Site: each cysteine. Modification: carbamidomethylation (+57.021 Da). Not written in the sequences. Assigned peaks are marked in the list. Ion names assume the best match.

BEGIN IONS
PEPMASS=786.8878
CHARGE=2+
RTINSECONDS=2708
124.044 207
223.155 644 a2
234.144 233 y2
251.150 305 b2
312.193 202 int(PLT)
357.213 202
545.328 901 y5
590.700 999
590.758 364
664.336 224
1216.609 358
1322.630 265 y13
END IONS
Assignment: HLTDCGGSSIPLTSK (tentative)

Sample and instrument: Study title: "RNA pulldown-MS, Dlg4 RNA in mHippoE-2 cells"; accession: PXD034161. Taxonomy: Mus musculus. The study seeks RNA-binding proteins that prefer m6A-modified RNA, using a biotinylated RNA bait from a known m6A site in the Dlg4 (PSD-95) mRNA 3'-UTR. Lysates of a mouse hippocampal cell line were pulled down with m6A-RNA, unmodified A-RNA or no RNA, and the eluates were compared by proteomics. Experimental condition: strain: mHippoE-2; material: hippocampal cell line lysate; extract: RNA pulldown, streptavidin-agarose, biotin elution. Peptides were generated by digestion with trypsin. Source instrument: Q Exactive HF.